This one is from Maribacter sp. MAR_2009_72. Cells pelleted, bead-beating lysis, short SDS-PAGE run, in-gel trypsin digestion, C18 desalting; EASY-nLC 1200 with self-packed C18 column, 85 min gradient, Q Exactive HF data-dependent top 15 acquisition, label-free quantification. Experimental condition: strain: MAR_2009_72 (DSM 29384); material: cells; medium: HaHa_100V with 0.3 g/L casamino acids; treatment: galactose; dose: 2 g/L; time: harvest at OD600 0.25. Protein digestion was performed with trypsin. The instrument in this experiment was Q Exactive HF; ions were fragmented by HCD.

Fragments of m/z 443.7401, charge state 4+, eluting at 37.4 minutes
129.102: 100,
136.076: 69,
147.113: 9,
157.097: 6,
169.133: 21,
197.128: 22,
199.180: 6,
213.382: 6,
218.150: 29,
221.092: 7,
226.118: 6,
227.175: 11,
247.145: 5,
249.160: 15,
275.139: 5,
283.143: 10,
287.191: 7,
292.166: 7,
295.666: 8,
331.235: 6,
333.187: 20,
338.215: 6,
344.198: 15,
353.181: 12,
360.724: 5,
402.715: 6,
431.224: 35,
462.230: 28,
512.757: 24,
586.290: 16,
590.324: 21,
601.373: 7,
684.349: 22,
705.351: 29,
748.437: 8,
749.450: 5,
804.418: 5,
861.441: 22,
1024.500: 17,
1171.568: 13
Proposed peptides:
* LYKPVFYGVDKETGR [0.99]
Modifications: none | Chemical formula: C83H126N20O23 | Calculated mass: 1770.9305 Da | Intensity explained: 84% | Backbone bonds with an ion: 9 of 14 | Stretches of unproven order: L1-K3, P4-V5, T13-R15
Peaks accounted for: 129.102 int GV-CO | 136.076 imm. Y | 157.097 int GV | 169.133 int PV-CO | 197.128 int PV | 221.092 int YG | 247.145 int VF | 249.160 a2 | 292.166 int YK | 295.666 y5²⁺ | 333.187 y3 | 344.198 int PVF | 353.181 y6²⁺ | 402.715 y7²⁺ | 431.224 y8²⁺ | 462.230 y4 | 512.757 y9²⁺ | 586.290 y10²⁺ | 590.324 y5 | 601.373 b5 | 684.349 y12²⁺ | 705.351 y6 | 748.437 b6 | 804.418 y7 | 861.441 y8 | 1024.500 y9 | 1171.568 y10